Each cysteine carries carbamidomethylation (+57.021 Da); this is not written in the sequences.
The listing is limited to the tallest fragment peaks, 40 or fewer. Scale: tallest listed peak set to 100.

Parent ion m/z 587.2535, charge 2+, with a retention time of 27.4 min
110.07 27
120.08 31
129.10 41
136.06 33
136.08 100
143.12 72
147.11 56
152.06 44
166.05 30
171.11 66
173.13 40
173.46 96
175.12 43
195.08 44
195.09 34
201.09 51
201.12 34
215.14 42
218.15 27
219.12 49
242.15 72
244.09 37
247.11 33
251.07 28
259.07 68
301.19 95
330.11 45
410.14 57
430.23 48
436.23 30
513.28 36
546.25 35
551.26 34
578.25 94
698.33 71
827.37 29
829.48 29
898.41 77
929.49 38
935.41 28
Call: QM(ox)AEFDNFR, very high
Modifications: oxidation on M2 | Formula: C50H72N14O17S | Theoretical neutral mass: 1172.4921 Da | Precursor mass error: +0.3 ppm | Matched intensity: 27% | Observed mass: 1172.492 Da | Stretches of unproven order: Q1-M2, N7-F8
Labelled peaks: 120.08 F immonium, 175.12 y1, 259.07 b2-NH3, 330.11 b3-NH3, 436.23 y3, 551.26 y4, 578.25 prec-H2O++, 698.33 y5, 827.37 y6, 898.41 y7

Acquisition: Mouse cecal microbial communities were incubated anaerobically in diluted medium with inulin, either unlabeled or uniformly 13C-labeled, to trace substrate assimilation into proteins by proteomic stable isotope probing. Samples were taken over a 24-hour time course (0–24 h) with biological replicates and analysed by label-free metaproteomics. The peptides result from digestion with trypsin. Spectra were recorded on Orbitrap Fusion using HCD fragmentation.